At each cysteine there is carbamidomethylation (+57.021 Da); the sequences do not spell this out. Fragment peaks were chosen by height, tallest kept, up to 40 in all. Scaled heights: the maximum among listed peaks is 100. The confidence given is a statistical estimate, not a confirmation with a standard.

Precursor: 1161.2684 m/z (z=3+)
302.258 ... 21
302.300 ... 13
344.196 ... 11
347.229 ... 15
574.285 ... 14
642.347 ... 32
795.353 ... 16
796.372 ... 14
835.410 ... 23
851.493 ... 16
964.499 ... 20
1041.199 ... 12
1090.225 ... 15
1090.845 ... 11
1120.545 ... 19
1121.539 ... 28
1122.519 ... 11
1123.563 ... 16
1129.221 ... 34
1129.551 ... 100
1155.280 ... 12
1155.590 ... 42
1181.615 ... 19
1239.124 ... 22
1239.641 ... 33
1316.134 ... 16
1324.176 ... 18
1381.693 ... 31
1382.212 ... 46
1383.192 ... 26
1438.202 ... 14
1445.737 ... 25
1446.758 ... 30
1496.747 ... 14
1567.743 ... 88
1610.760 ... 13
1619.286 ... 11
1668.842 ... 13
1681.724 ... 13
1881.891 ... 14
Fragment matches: 347.23: y3, 851.49: y7, 1181.62: y20²⁺, 1239.12: y21²⁺, 1324.18: y23²⁺, 1381.69: y24²⁺, 1445.74: y25²⁺, 1123.56: y29³⁺, 835.41: b7, 1120.55: b10, 1316.13: b23²⁺, 1438.20: b25²⁺, 344.20: b3-H2O, 574.29: b5-H2O, 1610.76: b15-NH3, 1155.59: parent-NH3³⁺
Peptide candidates: {"LTFTEKDGIDYAATTIQSNYERIPFLFTVK": "strong"}
Precursor error: +0.5 ppm | Matched intensity: 33% | Bonds covered: 9 of 29 | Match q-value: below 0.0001 | Protein's organism: Ectocarpus siliculosus | Measured neutral mass: 3480.783 Da | Residues whose order the peaks leave open: T2-E5, G8-I9, Y11-I23, P24-F25, L26-F27, T28-K30

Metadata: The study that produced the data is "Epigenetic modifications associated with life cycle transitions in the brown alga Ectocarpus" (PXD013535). Species: Ectocarpus siliculosus. The sample: strain: Ec32; material: histones from isolated nuclei; extract: acid-extracted histones, SDS-PAGE gel band, protease digest. Peptides were produced with trypsin as the protease. Which instrument and fragmentation? Q Exactive HF-X and HCD.